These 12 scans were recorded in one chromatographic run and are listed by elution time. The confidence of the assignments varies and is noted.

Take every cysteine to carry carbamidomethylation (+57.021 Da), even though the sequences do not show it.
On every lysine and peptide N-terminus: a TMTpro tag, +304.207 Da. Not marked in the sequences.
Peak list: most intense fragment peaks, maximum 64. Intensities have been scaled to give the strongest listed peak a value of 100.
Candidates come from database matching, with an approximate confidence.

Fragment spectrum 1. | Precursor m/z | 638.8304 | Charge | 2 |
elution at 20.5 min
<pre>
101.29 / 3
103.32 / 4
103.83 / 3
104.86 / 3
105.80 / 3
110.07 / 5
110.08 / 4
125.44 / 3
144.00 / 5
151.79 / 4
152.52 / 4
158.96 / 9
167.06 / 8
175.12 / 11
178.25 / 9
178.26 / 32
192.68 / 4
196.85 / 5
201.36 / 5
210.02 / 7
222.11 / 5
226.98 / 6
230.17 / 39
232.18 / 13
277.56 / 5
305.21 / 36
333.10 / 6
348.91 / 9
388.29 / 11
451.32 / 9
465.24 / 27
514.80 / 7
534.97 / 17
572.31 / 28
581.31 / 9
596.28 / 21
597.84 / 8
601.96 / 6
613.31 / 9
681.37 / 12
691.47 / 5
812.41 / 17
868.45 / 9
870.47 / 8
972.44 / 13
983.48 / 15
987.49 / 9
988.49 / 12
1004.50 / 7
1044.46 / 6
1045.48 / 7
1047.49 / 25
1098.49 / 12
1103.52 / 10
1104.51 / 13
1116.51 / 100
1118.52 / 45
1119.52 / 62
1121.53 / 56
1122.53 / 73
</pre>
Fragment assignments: -
Best match: no confident match
Neutral mass: 1275.646 Da

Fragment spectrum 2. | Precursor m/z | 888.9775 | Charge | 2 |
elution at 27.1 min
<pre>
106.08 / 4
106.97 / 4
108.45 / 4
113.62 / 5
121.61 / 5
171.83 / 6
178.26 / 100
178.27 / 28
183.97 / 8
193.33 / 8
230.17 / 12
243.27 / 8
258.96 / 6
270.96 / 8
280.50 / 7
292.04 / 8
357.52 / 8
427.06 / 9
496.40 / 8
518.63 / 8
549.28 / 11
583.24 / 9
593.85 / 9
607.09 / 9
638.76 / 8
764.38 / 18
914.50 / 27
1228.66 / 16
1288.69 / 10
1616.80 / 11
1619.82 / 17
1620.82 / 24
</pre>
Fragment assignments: 914.50 (y8) | 1228.66 (y11) | 549.28 (b2) | 764.38 (b4)
Best match: EDSQVPATQTLQR (more likely than not, 65%)
Neutral mass: 1775.940 Da

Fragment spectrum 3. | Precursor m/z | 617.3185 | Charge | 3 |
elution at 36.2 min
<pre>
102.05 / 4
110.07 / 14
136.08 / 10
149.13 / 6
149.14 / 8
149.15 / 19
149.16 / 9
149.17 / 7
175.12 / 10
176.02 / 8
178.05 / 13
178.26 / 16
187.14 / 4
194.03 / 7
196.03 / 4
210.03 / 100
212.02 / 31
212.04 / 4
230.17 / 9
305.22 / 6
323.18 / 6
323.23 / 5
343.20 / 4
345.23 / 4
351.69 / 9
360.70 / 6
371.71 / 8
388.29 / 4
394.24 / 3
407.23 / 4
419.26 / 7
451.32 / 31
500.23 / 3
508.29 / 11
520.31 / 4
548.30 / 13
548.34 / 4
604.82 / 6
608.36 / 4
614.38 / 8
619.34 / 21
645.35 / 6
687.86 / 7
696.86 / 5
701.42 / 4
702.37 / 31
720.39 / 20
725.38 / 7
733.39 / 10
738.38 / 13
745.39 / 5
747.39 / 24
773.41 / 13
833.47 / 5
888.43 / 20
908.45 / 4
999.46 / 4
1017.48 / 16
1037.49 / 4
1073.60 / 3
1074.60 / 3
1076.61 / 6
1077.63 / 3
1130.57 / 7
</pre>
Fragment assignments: -
Best match: unidentified
Neutral mass: 1848.934 Da

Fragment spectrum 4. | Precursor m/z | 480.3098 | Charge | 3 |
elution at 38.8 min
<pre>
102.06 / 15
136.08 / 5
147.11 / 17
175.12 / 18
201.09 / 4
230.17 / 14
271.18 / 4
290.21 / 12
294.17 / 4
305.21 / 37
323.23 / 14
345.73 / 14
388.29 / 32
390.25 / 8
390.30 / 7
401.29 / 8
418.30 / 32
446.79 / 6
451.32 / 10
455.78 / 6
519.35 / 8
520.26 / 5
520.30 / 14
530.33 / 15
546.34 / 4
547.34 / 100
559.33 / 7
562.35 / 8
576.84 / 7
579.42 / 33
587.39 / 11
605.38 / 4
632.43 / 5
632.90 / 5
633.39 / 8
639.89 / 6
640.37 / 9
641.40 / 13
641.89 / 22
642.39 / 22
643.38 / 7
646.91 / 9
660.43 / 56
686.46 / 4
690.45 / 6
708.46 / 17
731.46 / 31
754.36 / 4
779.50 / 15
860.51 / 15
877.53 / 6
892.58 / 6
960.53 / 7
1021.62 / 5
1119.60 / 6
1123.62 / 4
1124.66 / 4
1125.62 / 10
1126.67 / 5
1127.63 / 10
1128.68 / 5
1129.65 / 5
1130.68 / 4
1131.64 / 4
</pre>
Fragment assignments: 451.32 (y1) | 708.46 (y4) | 779.50 (y5) | 390.25 (y5++) | 1021.62 (y7) | 418.30 (b1) | 660.43 (b3) | 731.46 (b4) | 690.45 (y4-H2O) | 345.73 (y4-H2O++) | 390.30 (a1) | 632.43 (a3) | 102.06 (imm. E) | 305.21 (cleaved tag)
Best match: LLEAGSLK (less likely, 30%); LELAGSLK (less likely, 5%)
Neutral mass: 1437.908 Da

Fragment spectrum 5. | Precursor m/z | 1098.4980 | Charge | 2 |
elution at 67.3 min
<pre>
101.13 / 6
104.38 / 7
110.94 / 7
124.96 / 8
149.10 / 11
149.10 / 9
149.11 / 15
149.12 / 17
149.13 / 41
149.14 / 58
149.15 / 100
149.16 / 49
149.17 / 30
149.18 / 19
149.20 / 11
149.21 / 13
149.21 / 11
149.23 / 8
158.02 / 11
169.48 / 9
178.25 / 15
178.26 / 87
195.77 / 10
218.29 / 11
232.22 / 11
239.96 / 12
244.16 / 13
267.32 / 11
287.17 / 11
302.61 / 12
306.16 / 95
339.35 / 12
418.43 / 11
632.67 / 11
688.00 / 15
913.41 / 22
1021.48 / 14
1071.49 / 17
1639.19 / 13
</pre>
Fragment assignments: -
Best match: unknown
Neutral mass: 2194.981 Da

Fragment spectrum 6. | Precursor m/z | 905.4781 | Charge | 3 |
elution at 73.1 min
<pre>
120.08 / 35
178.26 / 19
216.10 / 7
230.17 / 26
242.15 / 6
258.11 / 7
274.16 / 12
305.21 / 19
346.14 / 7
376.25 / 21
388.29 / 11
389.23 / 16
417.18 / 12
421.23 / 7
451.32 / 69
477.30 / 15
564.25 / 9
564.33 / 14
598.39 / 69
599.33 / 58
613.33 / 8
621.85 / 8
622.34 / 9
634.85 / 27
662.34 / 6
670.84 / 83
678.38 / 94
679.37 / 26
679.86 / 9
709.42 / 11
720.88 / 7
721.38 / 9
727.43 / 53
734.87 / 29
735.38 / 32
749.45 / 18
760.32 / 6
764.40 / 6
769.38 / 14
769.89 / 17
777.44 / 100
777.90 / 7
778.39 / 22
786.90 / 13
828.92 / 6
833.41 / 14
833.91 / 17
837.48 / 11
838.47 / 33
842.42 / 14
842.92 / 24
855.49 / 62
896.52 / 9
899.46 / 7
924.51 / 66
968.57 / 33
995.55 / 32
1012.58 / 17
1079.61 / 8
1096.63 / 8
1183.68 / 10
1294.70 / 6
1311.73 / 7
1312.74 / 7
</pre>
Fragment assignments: -
Best match: no confident match
Neutral mass: 2713.412 Da

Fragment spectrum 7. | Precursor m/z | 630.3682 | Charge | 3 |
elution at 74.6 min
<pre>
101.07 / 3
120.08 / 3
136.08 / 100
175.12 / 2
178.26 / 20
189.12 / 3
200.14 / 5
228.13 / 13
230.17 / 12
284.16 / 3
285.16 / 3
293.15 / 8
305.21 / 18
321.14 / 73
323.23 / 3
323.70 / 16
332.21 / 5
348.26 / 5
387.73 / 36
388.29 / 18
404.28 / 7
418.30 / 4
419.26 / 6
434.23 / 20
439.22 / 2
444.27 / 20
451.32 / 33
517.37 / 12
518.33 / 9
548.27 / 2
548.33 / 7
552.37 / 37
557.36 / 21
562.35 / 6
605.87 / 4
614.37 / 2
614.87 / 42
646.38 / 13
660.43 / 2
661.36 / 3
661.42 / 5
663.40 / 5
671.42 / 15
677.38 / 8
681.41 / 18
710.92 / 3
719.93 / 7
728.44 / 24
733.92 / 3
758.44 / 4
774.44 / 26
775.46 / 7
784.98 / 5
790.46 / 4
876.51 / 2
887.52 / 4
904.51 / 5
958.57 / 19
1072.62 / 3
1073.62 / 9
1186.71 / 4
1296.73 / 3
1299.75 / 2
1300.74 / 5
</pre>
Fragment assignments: -
Best match: none found
Neutral mass: 1888.083 Da

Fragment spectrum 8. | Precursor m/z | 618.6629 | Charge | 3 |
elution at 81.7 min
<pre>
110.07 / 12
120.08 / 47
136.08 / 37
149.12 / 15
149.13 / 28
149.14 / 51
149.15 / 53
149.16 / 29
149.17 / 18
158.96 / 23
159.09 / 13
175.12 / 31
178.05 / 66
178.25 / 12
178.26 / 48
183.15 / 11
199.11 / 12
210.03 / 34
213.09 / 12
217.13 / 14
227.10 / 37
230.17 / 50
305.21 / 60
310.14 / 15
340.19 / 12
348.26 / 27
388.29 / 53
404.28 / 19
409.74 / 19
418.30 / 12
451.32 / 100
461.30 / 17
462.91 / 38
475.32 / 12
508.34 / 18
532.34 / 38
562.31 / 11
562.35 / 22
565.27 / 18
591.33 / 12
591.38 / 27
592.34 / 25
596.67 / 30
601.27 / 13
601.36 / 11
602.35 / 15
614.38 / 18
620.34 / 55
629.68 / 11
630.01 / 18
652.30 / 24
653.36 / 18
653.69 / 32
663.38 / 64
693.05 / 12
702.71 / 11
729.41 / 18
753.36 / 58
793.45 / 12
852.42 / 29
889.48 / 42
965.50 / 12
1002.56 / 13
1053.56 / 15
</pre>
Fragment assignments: 175.12 (y1) | 565.27 (y4) | 652.30 (y5) | 753.36 (y6) | 852.42 (y7) | 965.50 (y8) | 592.34 (b2) | 663.38 (b3) | 889.48 (b5) | 1002.56 (b6) | 340.19 (internal PEL) | 120.08 (imm. F) | 159.09 (imm. W) | 305.21 (cleaved tag)
Best match: WTAPELVTSFQDR (almost certain, 99%)
Formula: C78[13C]7H129N19[15N]2O25
Share of listed intensity explained: 26%
Bonds covered: 8 of 12
From protein: Serine/threonine-protein kinase LMTK2 (Lmtk2, Q3TYD6)
Position in protein: 307-319
Organism: Mus musculus
Neutral mass: 1852.967 Da

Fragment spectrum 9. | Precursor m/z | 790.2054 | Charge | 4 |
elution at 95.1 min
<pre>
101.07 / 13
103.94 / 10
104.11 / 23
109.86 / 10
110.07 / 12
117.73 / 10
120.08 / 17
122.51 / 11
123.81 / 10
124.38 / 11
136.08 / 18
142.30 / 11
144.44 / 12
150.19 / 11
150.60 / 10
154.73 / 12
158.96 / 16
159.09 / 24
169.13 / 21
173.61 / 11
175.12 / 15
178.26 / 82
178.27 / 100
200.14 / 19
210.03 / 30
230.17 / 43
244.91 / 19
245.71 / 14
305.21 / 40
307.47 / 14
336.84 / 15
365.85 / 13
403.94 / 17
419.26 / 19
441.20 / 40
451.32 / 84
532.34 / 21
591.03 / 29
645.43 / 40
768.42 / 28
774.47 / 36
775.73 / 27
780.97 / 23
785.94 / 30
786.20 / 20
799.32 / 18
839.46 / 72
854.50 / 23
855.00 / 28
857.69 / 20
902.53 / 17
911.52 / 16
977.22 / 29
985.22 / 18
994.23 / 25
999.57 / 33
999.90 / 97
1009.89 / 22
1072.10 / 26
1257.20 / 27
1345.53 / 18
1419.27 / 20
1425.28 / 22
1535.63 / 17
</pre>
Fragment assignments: 175.12 (y1) | 591.03 (y10+++) | 1072.10 (y13++) | 1257.20 (y16++) | 419.26 (b1) | 532.34 (b2) | 645.43 (b3) | 774.47 (b4) | 902.53 (b5) | 101.07 (imm. Q) | 305.21 (cleaved tag)
Best match: NLIEQLEQDKGMVITETKR (more likely than not, 65%)
Neutral mass: 3156.792 Da

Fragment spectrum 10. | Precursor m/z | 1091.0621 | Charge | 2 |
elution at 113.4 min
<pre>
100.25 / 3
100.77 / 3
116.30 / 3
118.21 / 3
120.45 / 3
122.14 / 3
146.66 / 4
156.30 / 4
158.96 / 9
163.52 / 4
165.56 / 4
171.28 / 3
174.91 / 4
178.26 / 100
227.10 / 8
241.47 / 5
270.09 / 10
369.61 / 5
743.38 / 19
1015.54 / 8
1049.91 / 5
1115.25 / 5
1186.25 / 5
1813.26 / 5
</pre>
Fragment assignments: -
Best match: unknown
Neutral mass: 2180.110 Da

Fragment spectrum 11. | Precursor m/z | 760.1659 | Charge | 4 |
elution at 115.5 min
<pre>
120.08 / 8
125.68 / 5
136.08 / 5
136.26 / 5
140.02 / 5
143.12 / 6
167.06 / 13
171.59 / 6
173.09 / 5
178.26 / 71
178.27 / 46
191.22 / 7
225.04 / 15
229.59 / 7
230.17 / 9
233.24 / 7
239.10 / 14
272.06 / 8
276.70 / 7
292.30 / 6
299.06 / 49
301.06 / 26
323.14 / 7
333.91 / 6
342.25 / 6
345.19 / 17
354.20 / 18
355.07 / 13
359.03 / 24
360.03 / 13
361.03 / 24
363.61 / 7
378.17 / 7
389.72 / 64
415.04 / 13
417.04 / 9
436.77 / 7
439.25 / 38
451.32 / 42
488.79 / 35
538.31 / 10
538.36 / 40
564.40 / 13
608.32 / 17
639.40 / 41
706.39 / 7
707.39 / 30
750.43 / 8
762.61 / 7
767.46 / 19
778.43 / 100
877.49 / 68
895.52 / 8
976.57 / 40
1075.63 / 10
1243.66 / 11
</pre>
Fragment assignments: 451.32 (y1) | 538.36 (y2) | 639.40 (y3) | 767.46 (y4) | 895.52 (y5) | 1243.66 (y8) | 608.32 (b3) | 707.39 (b4) | 778.43 (b5) | 877.49 (b6) | 976.57 (b7) | 1075.63 (b8) | 750.43 (y4-NH3) | 439.25 (y5-H2O++) | 378.17 (internal VYD) | 120.08 (imm. F) | 136.08 (imm. Y)
Best match: DSTVAVVVYDITNLNSFQQTSK (almost certain, 99%)
Formula: C122[13C]14H219N29[15N]4O44
Share of listed intensity explained: 45%
Bonds covered: 12 of 21
From protein: Ras-related protein Rab-6B (Rab6b, P61294)
Position in protein: 85-106
Organism: Mus musculus
Neutral mass: 3036.634 Da

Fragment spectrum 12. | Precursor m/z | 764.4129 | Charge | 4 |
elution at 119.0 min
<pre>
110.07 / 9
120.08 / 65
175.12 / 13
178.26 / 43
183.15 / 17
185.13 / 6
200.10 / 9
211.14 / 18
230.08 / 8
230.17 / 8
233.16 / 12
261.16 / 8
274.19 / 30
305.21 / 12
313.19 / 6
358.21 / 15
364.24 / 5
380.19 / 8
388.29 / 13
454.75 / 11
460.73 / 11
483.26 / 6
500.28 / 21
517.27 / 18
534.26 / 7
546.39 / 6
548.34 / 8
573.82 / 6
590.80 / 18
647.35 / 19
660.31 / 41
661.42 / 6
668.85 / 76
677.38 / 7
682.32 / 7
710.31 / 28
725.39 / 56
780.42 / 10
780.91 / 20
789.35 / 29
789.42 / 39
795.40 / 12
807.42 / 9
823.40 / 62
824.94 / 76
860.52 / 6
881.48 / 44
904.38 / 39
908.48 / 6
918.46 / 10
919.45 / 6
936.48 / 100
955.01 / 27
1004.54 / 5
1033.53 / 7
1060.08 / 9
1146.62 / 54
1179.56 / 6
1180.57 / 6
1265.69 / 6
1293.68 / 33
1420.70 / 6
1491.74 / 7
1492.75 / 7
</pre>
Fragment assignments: -
Best match: not identified
Neutral mass: 3053.622 Da

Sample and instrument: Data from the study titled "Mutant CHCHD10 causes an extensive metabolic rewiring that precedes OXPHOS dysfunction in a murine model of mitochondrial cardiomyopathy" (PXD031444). Sample species: Mus musculus. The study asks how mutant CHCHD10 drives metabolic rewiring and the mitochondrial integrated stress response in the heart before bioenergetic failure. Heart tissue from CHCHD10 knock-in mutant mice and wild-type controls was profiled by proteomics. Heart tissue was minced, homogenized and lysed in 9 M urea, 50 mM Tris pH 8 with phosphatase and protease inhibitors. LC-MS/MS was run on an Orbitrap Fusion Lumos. Recorded for this sample: material: heart. Cleavage enzyme: trypsin. The instrument in this experiment was Orbitrap Fusion Lumos; ions were fragmented by HCD.